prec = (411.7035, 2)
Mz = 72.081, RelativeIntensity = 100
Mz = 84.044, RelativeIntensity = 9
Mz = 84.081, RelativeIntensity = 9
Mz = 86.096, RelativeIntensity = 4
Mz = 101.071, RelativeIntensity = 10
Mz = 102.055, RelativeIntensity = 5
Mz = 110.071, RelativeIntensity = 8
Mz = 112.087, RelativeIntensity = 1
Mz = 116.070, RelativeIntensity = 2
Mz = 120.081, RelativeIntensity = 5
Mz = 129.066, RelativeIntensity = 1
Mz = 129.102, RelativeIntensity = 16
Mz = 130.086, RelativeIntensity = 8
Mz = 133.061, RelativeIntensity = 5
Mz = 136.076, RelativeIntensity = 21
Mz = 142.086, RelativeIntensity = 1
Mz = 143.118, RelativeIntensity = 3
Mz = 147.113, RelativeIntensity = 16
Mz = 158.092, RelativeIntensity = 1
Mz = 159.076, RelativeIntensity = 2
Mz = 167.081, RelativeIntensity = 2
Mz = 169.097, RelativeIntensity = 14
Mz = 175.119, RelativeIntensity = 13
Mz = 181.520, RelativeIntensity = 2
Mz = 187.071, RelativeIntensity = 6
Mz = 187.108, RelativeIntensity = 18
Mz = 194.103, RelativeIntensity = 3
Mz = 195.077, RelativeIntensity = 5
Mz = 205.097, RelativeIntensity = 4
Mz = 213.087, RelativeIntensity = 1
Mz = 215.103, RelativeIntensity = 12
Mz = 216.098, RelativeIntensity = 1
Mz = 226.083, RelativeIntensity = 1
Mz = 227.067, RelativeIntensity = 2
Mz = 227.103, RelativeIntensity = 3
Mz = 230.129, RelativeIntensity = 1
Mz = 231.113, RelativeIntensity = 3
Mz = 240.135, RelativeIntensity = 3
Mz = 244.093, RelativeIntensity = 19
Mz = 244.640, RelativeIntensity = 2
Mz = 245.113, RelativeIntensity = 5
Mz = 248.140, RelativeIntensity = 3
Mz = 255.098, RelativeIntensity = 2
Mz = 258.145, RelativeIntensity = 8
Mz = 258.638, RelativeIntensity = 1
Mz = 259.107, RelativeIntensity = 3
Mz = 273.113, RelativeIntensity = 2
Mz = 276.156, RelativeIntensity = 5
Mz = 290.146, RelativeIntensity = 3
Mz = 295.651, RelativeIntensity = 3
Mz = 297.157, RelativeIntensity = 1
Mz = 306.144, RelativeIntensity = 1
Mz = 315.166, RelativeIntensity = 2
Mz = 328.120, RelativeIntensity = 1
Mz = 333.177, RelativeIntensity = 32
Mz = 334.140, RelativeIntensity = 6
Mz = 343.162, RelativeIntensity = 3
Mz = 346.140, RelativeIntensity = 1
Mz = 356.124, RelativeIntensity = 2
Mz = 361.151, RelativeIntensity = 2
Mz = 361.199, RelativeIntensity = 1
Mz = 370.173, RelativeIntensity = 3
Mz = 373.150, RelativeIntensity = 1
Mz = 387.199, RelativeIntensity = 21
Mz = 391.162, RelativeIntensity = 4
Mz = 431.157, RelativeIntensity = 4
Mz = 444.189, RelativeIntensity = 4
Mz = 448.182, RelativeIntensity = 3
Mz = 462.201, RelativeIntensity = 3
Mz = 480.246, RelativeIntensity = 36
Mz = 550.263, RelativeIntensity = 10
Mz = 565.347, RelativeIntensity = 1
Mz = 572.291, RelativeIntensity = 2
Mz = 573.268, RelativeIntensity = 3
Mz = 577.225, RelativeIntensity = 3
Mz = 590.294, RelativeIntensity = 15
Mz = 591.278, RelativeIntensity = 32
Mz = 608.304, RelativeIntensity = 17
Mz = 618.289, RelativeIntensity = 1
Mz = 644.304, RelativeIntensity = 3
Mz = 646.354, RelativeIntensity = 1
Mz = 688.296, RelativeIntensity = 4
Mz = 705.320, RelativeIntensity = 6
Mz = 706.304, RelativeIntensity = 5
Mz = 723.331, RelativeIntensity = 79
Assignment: VDQFGEK
Reliability: confident
Mods: none; Calculated mass: 821.3919 Da; Precursor mass error: +0.6 ppm; Explained intensity: 72%; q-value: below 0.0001; Protein: Microtubule-binding protein (TGME49_249990, A0A125YQ73); Residues: 538-544; Protein's organism: Toxoplasma gondii; Precursor neutral mass: 821.392 Da; Residues the ladder does not order: none
What each peak is: 147.11 (y1), 276.16 (y2), 333.18 (y3), 480.25 (y4), 608.30 (y5), 723.33 (y6), 215.10 (b2), 343.16 (b3), 129.10 (y1-H2O), 130.09 (y1-NH3), 258.15 (y2-H2O), 590.29 (y5-H2O), 591.28 (y5-NH3), 295.65 (y5-H2O²⁺), 705.32 (y6-H2O), 706.30 (y6-NH3), 187.11 (a2), 315.17 (a3), 159.08 (int GE-CO), 187.07 (int GE), 205.10 (int FG), 216.10 (int DQ-CO), 244.09 (int DQ), 334.14 (int FGE), 391.16 (int DQF), 448.18 (int DQFG), 462.20 (int QFGE), 72.08 (imm V), 84.04 (imm E-H2O), 84.08 (imm K-NH3), 101.07 (imm Q), 102.06 (imm E), 120.08 (imm F)

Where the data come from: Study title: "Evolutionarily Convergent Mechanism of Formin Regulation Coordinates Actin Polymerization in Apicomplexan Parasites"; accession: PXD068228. The sample analysed here came from Toxoplasma gondii ME49. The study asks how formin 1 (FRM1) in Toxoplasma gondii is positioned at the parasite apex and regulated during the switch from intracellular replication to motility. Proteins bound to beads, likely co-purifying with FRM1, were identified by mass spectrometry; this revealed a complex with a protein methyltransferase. The digestion used trypsin. Instrument: Orbitrap Eclipse.